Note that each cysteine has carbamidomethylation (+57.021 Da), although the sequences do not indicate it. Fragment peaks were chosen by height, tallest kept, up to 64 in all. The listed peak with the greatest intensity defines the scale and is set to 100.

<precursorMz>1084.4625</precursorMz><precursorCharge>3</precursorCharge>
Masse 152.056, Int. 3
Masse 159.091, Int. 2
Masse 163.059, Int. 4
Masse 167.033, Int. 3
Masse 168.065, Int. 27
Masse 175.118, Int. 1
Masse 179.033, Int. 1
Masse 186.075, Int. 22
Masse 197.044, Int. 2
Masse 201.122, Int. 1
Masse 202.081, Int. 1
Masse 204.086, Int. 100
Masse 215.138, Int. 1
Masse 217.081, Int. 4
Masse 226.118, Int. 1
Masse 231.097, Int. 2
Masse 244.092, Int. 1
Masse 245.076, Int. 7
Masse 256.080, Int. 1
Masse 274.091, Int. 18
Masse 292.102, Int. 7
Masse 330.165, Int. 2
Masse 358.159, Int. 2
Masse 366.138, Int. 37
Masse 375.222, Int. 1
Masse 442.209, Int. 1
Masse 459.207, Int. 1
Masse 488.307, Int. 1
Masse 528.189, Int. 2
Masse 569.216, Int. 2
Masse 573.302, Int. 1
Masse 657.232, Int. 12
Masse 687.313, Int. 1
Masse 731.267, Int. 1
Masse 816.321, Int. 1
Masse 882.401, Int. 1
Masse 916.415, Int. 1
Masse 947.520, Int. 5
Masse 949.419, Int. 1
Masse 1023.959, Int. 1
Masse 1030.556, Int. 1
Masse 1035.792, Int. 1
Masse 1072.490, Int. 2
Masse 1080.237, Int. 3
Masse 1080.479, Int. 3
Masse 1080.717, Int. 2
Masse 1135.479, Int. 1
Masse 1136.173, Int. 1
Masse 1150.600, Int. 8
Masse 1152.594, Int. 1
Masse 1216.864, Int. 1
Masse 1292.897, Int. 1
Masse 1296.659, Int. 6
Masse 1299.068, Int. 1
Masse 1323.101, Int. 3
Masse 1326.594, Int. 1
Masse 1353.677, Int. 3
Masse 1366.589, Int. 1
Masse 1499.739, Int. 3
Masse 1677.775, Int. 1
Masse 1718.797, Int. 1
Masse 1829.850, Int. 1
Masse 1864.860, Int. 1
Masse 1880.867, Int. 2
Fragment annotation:
y3 +VEK	375.222
y4 +L	488.307
b5	573.302
b4-H2O	442.209
oxonium HexNAc-2H2O	168.065
oxonium HexNAc-H2O	186.075
oxonium HexNAc	204.086
oxonium NeuAc-H2O	274.091
oxonium NeuAc	292.102
oxonium HexHexNAc	366.138
oxonium Hex2HexNAc	528.189
oxonium HexHexNAcNeuAc	657.232
Y0	947.520
Y1	1150.600
Y1+Fuc	1296.659
Y2	1353.677
Y2+Fuc	1499.739
Y4	1677.775
internal TL	215.138
Plausible peptides:
#1 N[Glycan:HexNAc6Hex4Fuc1NeuAc1]MTLLVEK	0.90
Modifications: an N-glycan of composition HexNAc6Hex4Fuc1NeuAc1 on N1 | Calculated monoisotopic mass: 3250.3566 Da | Error: +2.8 ppm | Matched intensity: 76% | Bond coverage: 2 of 7 | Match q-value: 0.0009 | Order not shown by the fragments: N1-L4, V6-K8

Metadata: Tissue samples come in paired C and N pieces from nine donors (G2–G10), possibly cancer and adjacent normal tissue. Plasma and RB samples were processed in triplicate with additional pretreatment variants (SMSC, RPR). Proteolytic enzyme: trypsin. Fragmented using HCD.